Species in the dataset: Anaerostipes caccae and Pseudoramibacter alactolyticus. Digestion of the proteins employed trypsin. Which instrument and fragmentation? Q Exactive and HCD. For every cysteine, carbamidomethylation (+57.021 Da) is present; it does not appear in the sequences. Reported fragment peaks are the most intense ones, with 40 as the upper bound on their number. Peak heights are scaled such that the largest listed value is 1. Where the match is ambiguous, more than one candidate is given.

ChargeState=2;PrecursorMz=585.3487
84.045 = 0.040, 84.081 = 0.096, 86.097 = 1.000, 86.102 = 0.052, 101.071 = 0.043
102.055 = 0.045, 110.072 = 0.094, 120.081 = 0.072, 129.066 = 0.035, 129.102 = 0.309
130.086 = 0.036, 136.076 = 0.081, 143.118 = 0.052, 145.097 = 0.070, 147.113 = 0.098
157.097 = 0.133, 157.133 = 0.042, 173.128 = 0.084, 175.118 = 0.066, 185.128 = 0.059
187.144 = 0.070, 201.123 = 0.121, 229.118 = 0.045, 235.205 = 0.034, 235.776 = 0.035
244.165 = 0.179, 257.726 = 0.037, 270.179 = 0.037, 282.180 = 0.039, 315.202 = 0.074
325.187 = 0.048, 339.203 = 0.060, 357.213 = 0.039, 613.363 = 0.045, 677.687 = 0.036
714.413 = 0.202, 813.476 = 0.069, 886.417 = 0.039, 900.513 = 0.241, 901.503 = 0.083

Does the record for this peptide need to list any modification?
No, none.

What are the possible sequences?
GVISVTANIAPK
Probability: 0.99

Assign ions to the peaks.
84.081: imm K-NH3, 86.097: imm L/I, 129.102: a2, 130.086: y1-NH3, 147.113: y1, 157.097: b2, 157.133: int IA-CO, 173.128: int IS-CO, 185.128: int IA, 201.123: int IS, 244.165: y2, 270.179: b3, 282.180: int IAP, 315.202: y3, 339.203: b4-H2O, 357.213: b4, 613.363: y6, 714.413: y7, 813.476: y8, 900.513: y9

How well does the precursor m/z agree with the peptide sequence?
The calculated value is m/z 585.3481, and the resulting error is +1.1 ppm.